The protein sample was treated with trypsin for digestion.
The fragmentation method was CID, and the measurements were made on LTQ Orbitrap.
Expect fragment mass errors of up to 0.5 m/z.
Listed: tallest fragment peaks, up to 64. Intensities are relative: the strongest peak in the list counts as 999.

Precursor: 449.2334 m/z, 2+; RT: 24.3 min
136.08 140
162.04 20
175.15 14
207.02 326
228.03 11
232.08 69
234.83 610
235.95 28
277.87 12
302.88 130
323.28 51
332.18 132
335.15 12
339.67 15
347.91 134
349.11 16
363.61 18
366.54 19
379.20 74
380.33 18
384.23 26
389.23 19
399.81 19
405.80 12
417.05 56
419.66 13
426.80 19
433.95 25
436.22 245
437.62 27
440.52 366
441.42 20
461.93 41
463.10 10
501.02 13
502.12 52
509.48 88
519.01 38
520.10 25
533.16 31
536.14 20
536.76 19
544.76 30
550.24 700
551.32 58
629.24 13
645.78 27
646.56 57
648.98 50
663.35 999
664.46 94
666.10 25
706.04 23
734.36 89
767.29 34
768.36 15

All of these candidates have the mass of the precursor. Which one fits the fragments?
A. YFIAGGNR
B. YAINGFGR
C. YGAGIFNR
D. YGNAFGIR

YAINGFGR, option B. Series b and y, matched ions: 2 for A, 13 for B, 6 for C and 5 for D.

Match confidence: secure, 99%
Annotation: {"a(2)": 207.02, "y(2)": 232.08, "y(6)++": 332.18, "y(3)": 379.20, "y(3) 13C": 380.33, "y(4)": 436.22, "precursor-H2O++": 440.52, "b(5)-NH3": 502.12, "y(5)-NH3": 533.16, "y(5)": 550.24, "y(5) 13C": 551.32, "y(6)": 663.35, "y(6) 13C": 664.46, "y(7)": 734.36}